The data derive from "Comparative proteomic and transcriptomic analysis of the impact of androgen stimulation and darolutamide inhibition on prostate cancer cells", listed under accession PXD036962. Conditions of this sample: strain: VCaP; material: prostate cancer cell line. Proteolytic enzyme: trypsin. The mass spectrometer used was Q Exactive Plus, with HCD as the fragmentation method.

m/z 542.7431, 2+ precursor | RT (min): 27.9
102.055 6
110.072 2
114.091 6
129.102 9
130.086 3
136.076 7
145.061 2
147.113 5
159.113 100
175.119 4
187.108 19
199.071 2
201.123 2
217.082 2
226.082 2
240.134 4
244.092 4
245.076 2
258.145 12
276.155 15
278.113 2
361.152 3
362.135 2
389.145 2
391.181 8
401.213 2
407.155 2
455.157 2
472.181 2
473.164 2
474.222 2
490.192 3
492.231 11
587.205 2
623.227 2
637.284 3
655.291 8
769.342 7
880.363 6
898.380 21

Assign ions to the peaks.
147.113 y(1) +K, 276.155 y(2) +E, 391.181 y(3) +D, 492.231 y(4) +T, 655.291 y(5) +Y, 769.342 y(6) +N, 898.380 y(7) +E, 187.108 b(2) +SV, 129.102 y(1)-H2O, 130.086 y(1)-NH3, 258.145 y(2)-H2O, 474.222 y(4)-H2O, 637.284 y(5)-H2O, 880.363 y(7)-H2O, 159.113 a(2), 199.071 int TD-H2O, 217.082 int TD, 226.082 int EN-H2O, 244.092 int EN, 245.076 int DE, 278.113 int NY, 389.145 int ENY-H2O, 407.155 int ENY, 102.055 imm(E), 136.076 imm(Y)

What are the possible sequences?
- SVENYTDEK	confident, 99%

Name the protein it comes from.
Protein bicaudal D homolog 1 (BICD1, Q96G01), residues 444 to 452.

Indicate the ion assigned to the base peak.
The ion observed at m/z 159.113 is a(2). It represents the first 2 residues (SV), charge 1+, minus CO.

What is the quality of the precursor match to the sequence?
Using the theoretical m/z of 542.7433, one obtains an error of -0.4 ppm.

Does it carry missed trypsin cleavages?
No missed sites.